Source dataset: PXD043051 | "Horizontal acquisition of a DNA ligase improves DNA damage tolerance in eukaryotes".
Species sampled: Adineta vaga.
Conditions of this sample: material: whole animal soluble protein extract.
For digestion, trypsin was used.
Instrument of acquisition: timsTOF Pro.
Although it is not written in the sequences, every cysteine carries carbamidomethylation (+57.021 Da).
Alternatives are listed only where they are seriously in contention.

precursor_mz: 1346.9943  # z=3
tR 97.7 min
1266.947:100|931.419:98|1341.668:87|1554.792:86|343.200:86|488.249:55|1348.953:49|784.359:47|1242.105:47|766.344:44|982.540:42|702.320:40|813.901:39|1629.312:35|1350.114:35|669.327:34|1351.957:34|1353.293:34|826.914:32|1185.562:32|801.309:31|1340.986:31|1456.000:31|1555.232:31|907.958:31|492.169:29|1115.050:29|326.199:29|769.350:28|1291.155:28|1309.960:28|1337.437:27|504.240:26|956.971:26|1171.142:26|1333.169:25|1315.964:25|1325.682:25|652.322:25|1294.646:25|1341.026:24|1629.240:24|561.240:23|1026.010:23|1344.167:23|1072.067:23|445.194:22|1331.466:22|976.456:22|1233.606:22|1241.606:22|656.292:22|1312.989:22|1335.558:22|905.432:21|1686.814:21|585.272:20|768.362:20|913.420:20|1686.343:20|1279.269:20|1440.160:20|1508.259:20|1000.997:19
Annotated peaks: y22²⁺ = 1241.606; y23²⁺ +V = 1291.155; y28²⁺ = 1554.792; b3 +LQT = 343.200; b5 +YY = 669.327; b6 +D = 784.359; b7 +F = 931.419; b4-H2O = 488.249; b6-H2O = 766.344; b7-H2O = 913.420; p-H2O³⁺ = 1340.986; int EISD = 445.194; y22²⁺+i = 1242.105
Peptide call: LQTYYDFPSETLVLEISDIWPHDAGNYTVIAENPK (60%); else something else (40%)
Observed mass: 4037.961 Da